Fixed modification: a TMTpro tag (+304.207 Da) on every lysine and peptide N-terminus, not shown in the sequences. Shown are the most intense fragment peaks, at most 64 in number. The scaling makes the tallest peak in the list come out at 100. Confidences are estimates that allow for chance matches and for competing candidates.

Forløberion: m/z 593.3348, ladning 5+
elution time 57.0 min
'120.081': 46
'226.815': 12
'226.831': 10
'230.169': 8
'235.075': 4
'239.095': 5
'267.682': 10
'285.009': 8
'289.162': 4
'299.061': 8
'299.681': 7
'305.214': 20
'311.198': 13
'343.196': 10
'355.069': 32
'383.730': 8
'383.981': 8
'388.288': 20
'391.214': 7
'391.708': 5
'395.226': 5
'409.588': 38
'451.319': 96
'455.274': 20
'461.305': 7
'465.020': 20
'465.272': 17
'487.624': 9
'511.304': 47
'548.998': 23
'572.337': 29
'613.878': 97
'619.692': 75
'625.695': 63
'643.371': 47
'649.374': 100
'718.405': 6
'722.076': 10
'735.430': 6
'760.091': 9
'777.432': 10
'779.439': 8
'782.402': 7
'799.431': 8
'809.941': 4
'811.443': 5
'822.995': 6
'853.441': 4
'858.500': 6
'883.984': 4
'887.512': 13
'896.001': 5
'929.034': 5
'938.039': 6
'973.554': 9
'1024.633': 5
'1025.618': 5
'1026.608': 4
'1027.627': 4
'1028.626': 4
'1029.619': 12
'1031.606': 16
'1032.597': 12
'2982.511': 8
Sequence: RAFKDHPAIETAFANSM[+15.9949]K
Confidence: 99%
Other candidates: none found
Mods: oxidation on M17
Formula: C114[13C]21H215N29[15N]6O36S
Share of listed intensity explained: 61%
Backbone bonds with an ion: 12 of 17
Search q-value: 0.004
Protein: Large ribosomal subunit protein uL10 (rplJ, Q6MJ05)
Protein positions: 67-84
Taxon: Bdellovibrio bacteriovorus
Matched peaks:
- 451.32: y(1)
- 299.68: y(2)^2+
- 343.20: y(3)^2+
- 799.43: y(4)
- 613.88: b(5)^2+
- 409.59: b(5)^3+
- 455.27: b(6)^3+
- 487.62: b(7)^3+
- 511.30: b(8)^3+
- 823.00: b(9)^2+
- 549.00: b(9)^3+
- 887.51: b(10)^2+
- 938.04: b(11)^2+
- 625.70: b(11)^3+
- 973.55: b(12)^2+
- 649.37: b(12)^3+
- 722.08: b(14)^3+
- 760.09: b(15)^3+
- 267.68: y(2)-CH4SO^2+
- 311.20: y(3)-CH4SO^2+
- 735.43: y(4)-CH4SO
- 782.40: y(4)-NH3
- 391.21: y(4)-H2O^2+
- 391.71: y(4)-NH3^2+
- 853.44: y(5)-NH3
- 929.03: b(11)-H2O^2+
- 235.08: int. SM[+15.9949]
- 120.08: imm F
- 305.21: tag ion

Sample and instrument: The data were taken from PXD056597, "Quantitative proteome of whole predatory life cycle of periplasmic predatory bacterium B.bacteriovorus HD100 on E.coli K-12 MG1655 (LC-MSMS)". Sample source (organism): Bdellovibrio bacteriovorus HD100. Experimental condition: strain: HD100 and K-12 MG1655; material: cell pellet; genotype: wild type; medium: Ca/HEPES buffer. Protease for the digest: trypsin. Instrument of acquisition: Orbitrap Fusion Lumos.